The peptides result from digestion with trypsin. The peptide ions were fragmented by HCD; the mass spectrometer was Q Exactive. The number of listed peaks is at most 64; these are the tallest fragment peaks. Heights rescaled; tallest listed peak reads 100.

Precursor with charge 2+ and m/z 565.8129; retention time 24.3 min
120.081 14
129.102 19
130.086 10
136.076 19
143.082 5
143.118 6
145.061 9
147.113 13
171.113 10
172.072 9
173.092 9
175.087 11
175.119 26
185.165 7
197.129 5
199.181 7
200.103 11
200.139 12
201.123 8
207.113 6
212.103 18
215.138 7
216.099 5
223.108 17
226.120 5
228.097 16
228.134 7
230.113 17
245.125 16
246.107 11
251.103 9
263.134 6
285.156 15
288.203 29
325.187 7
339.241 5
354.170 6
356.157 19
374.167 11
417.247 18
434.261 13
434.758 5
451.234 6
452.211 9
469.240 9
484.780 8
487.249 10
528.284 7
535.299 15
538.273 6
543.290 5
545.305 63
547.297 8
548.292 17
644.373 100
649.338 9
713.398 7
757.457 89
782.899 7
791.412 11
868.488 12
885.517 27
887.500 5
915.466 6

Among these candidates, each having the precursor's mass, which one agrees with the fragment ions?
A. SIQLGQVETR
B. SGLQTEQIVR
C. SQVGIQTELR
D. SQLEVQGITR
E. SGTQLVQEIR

The answer is E. Tally of matched b and y ions: 2 for A, 4 for B, 4 for C, 2 for D and 11 for E.

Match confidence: secure, 99%
Annotated peaks: b2 = 145.06, y1 = 175.12, internal VQ-CO = 200.14, internal TQ-H2O = 212.10, b3-H2O = 228.10, internal VQ = 228.13, internal TQ = 230.11, b3 = 246.11, y2 = 288.20, b4-H2O = 356.16, b4 = 374.17, y3 = 417.25, b5-H2O = 469.24, y8-H2O++ = 484.78, b5 = 487.25, y4 = 545.31, y5 = 644.37, y6 = 757.46, y7-NH3 = 868.49, y7 = 885.52